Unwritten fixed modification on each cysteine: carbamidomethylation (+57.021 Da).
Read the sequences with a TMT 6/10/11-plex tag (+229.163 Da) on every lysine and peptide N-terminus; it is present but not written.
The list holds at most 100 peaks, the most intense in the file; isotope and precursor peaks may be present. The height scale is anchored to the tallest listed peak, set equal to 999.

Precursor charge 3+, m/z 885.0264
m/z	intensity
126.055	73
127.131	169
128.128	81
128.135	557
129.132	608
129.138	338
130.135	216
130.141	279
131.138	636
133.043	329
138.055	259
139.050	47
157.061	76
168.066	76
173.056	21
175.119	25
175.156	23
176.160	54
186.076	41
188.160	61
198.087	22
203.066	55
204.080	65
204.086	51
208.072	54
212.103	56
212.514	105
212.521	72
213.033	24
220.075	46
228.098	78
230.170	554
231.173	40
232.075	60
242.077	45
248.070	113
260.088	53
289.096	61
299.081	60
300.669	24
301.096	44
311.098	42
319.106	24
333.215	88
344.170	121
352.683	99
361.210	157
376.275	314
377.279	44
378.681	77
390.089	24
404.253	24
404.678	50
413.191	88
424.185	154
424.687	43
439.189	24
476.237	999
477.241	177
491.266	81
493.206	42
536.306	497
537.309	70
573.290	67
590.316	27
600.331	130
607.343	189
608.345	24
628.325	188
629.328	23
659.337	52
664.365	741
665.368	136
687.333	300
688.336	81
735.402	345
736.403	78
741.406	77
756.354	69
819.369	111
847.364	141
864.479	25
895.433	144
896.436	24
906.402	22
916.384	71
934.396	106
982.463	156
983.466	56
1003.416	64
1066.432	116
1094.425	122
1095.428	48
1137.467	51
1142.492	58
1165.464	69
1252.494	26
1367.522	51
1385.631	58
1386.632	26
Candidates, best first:
* MDPNCSCASDGSCSCAGACK (0.99)
Modified residues: only the fixed ones
Molecular formula: C94[13C]8H167N29[15N]2O39S6
Monoisotopic mass: 2652.0571 Da
Cleavages seen: 18 of 19
Protein match: Metallothionein-2 (Mt2, P02798)
Species: Mus musculus
Precursor neutral mass: 2652.057 Da
Order not fixed by the main ion series: G11-S12
Peak annotations:
reporter ion: 127.131
reporter ion: 128.128
reporter ion: 128.135
reporter ion: 129.132
reporter ion: 129.138
reporter ion: 130.135
reporter ion: 130.141
reporter ion: 131.138
immonium C(cam): 133.043
internal-DG: 173.056
internal-SD: 203.066
internal-CA-28: 204.080
internal-PN: 212.103
internal-CS-28: 220.075
tag ion: 230.170
tag ion M+1: 231.173
internal-CA: 232.075
internal-SDG-18: 242.077
internal-CS: 248.070
internal-SDG: 260.088
internal-CAG: 289.096
internal-SCA-18: 301.096
internal-SCA: 319.106
a1: 333.215
b1: 361.210
y1: 376.275
y1 M+1: 377.279
b2: 476.237
b2 M+1: 477.241
y2: 536.306
y2 M+1: 537.309
b3: 573.290
y3-17: 590.316
y3: 607.343
y3 M+1: 608.345
a4: 659.337
y4: 664.365
y4 M+1: 665.368
b4: 687.333
b4 M+1: 688.336
y5: 735.402
y5 M+1: 736.403
a5: 819.369
b5: 847.364
y6: 895.433
y6 M+1: 896.436
a6: 906.402
b6-18: 916.384
b6: 934.396
y7: 982.463
y7 M+1: 983.466
a7: 1066.432
b7: 1094.425
b7 M+1: 1095.428
a8: 1137.467
y8: 1142.492
b8: 1165.464
b9: 1252.494
b10: 1367.522

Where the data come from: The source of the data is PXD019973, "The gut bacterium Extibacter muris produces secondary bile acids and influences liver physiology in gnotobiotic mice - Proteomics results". Species sampled: Mus musculus. Experimental condition: material: liver. The protein sample was treated with trypsin for digestion. Spectra from Q Exactive HF.